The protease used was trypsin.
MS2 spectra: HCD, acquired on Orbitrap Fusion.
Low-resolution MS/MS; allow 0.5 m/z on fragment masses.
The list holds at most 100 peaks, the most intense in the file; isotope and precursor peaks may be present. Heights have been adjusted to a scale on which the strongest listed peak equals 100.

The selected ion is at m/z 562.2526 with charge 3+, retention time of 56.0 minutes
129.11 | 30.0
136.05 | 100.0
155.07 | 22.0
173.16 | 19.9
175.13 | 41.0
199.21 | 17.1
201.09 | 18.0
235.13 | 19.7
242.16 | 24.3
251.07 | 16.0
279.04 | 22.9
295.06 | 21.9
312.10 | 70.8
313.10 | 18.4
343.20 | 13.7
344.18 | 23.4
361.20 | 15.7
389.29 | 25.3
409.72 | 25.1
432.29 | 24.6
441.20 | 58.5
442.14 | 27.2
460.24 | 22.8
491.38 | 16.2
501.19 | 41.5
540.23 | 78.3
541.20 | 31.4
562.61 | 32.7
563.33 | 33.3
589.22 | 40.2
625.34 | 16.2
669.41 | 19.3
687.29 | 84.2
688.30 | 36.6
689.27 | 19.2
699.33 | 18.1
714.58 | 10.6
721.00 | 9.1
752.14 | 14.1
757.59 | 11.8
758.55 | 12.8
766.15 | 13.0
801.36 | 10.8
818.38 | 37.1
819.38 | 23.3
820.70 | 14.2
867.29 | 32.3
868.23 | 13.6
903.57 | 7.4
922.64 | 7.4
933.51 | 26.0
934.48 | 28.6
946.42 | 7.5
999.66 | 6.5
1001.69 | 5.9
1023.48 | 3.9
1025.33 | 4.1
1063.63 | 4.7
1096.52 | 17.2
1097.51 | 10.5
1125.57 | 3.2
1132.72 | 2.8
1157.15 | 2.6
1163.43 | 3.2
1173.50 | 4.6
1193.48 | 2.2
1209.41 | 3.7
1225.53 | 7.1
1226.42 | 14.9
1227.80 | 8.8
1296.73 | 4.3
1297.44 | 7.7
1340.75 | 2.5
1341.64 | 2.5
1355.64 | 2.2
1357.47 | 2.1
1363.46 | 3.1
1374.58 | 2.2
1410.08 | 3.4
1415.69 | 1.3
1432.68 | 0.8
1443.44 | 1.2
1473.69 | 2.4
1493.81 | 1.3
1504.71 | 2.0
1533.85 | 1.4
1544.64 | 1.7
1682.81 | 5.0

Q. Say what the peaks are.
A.
  136.05 immonium Y
  687.29 y5
  540.23 y4
  312.10 y2
  441.20 y3
  175.13 y1
  589.22 b6
  818.38 y6
  688.30 y5 iso1
  867.29 b8
  541.20 y4 iso1
  933.51 y7
  389.29 b4
  409.72 y6++
  242.16 b3
  344.18 y5++
  819.38 y6 iso1
  460.24 b5
  155.07 b2
  295.06 y2-NH3 or b6++
  669.41 y5-H2O
  1096.52 y8
  361.20 a4
  868.23 b8 iso1
  766.15 y12++
  801.36 y6-NH3
  1097.51 y8 iso1
  1225.53 y9
  1296.73 y10

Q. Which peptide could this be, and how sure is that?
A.
#1 PGSFAEYDMFVEHR: very strong

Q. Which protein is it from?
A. Propionyl-CoA carboxylase beta chain, mitochondrial (pccb.L, Q6P7H8), residues 78 to 91; the same sequence is also encoded elsewhere (other genes: 2).

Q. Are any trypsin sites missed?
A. None.

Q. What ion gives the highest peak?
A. m/z 136.05 = immonium Y; the immonium ion of tyrosine.

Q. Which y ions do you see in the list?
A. y1, y2, y3, y4, y5, y6, y7, y8, y9, y10 and y12.